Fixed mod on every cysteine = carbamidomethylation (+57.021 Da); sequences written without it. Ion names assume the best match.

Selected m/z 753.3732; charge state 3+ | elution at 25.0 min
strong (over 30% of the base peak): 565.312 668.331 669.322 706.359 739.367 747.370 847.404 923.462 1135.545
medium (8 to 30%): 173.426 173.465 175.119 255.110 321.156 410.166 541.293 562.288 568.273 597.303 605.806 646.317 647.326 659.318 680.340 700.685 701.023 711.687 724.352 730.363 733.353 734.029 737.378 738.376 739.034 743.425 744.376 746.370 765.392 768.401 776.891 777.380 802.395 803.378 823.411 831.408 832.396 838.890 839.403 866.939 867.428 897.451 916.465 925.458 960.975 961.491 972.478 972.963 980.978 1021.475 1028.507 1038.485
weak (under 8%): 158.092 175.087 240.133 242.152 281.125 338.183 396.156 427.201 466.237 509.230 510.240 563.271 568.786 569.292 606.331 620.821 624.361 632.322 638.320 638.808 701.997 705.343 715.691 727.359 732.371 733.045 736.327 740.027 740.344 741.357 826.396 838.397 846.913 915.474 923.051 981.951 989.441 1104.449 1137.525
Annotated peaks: none
Putative peptide: unassigned

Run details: Origin (species): Fusobacterium nucleatum subsp. nucleatum ATCC 23726. Experimental condition: strain: ATCC 23726. The peptides come from proteins digested with trypsin. The fragmentation method was HCD, and the measurements were made on Orbitrap Fusion.